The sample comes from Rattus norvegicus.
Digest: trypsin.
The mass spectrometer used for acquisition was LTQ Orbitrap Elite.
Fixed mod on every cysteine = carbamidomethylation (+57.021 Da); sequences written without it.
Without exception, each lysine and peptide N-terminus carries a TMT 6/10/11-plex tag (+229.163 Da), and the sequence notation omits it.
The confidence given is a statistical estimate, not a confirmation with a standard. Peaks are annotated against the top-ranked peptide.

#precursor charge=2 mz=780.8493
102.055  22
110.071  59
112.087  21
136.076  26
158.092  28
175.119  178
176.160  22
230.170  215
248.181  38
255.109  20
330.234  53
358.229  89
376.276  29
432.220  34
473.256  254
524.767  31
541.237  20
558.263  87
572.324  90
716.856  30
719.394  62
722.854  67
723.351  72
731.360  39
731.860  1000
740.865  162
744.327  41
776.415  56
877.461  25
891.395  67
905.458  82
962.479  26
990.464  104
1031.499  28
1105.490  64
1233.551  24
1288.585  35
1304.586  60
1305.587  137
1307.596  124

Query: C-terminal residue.
It is arginine (R).

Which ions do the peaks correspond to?
175.119 y1, 432.220 y3, 358.229 b1, 473.256 b2, 572.324 b3, 719.394 b4, 776.415 b5, 905.458 b6, 962.479 b7, 158.092 y1-NH3, 558.263 y5-H3PO4, 744.327 y7-H3PO4, 891.395 y8-H3PO4, 990.464 y9-H3PO4, 1105.490 y10-H3PO4, 1031.499 b8-H3PO4, 330.234 a1, 877.461 a6, 731.860 precursor-H3PO4++, 102.055 immonium E, 112.087 immonium R-NH3, 230.170 cleaved tag

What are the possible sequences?
QDVFGEGS[+79.9663]QER (prob. 99%)

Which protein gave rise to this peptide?
Solute carrier family 38 member 10 (Slc38a10, E9PT23), residues 879 to 889.